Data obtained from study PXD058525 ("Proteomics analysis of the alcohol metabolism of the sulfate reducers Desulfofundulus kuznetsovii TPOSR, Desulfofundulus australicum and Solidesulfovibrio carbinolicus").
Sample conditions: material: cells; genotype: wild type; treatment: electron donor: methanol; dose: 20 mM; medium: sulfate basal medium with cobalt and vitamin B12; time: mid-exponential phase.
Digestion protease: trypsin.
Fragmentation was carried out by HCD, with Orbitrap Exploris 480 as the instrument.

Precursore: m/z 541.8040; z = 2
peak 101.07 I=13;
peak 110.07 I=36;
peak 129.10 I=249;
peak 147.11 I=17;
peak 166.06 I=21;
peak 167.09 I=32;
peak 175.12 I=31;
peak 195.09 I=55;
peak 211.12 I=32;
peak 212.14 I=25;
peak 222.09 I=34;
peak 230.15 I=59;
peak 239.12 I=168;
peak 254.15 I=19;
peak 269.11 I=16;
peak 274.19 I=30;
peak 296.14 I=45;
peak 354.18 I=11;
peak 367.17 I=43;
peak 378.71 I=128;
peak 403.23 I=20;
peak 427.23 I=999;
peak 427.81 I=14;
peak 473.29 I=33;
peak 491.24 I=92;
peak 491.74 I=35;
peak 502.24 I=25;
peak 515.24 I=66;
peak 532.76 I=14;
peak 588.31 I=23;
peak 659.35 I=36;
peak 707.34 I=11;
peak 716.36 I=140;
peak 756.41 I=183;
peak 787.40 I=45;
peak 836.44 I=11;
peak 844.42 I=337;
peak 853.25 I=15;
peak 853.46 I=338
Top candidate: TKPPADVAQR
Confidence: 99%
Modified residues: none
Elemental formula: C46H79N15O15
Calculated mass: 1081.5880 Da
Share of listed intensity explained: 54%
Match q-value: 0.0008
From protein: Transcriptional regulator (C3Y92_09570, A0A4P6HK12)
Precursor neutral mass: 1081.593 Da
Marked peaks: 101.07: immonium Q; 175.12: y1; 212.14: b2-H2O; 230.15: b2; 378.71: y7++; 427.23: y8++; 473.29: y4; 588.31: y5; 659.35: y6; 756.41: y7; 836.44: y8-NH3; 853.46: y8